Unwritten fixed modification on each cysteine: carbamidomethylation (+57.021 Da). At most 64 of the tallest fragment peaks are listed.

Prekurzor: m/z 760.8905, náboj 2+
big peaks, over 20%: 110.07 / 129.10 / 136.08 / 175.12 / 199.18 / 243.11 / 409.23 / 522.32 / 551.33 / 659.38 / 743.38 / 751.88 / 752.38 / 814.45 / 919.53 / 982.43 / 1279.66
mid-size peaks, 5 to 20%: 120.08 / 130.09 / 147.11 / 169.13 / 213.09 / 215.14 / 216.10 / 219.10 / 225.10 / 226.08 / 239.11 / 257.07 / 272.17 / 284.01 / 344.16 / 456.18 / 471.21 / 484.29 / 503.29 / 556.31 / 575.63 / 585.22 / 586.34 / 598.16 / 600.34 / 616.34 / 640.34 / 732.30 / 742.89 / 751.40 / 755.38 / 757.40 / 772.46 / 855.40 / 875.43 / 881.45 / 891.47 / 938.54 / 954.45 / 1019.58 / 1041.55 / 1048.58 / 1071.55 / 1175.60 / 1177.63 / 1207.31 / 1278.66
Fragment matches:
175.12	y1 +R
409.23	y3 +PH
522.32	y4 +L
659.38	y5 +H
772.46	y6 +L
919.53	y7 +F
1048.58	y8 +E
1177.63	y9 +E
1278.66	y10 +T
243.11	b2 +QN
344.16	b3 +T
225.10	b2-H2O
226.08	b2-NH3
456.18	b4-NH3
585.22	b5-NH3
982.43	b8-NH3
751.88	prec-H2O²⁺
752.38	prec-NH3²⁺
216.10	int(NT)
110.07	immonium H
120.08	immonium F
Putative peptide: QNTEEFLHLPHR
Estimated probability: 99%
Modified residues: none | Theoretical neutral mass: 1519.7532 Da | Error: +8.7 ppm | Bond coverage: 9 of 11 | Source protein: Kelch repeat and BTB domain-containing protein 4 (KBTBD4, Q9NVX7) | Residues: 194-205 | Neutral mass: 1519.766 Da | Stretches of unproven order: Q1-N2, P10-H11

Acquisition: The specimen is from Homo sapiens. Ions fragmented via HCD.